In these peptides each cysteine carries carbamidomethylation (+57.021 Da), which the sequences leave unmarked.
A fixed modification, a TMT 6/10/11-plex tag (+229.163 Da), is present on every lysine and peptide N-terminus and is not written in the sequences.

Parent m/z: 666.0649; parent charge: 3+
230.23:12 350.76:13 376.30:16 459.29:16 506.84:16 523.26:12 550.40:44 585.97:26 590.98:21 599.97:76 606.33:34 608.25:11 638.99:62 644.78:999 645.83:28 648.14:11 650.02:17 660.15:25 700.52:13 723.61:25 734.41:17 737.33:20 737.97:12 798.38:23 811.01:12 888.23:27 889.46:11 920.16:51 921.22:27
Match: LKPNTSVQFM[Oxidation]K
Est. probability: 80%
Peak annotations: 550.40 b6 2+; 590.98 b7-H2O 2+; 599.97 b7 2+; 660.15 prec-H2O 3+; 798.38 y4

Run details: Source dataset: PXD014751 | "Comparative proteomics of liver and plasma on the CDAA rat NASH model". In terms of species, the sample is from Rattus norvegicus. Sample conditions: strain: Han Wistar (RjHan:WI); time: 12 weeks on diet; diet: CDAA and CSAA animals mixed in one TMT plex. Proteolytic enzyme: trypsin. Which instrument and fragmentation? Orbitrap Fusion Lumos and CID. Fragment masses are of low resolution, good to about 0.5 m/z.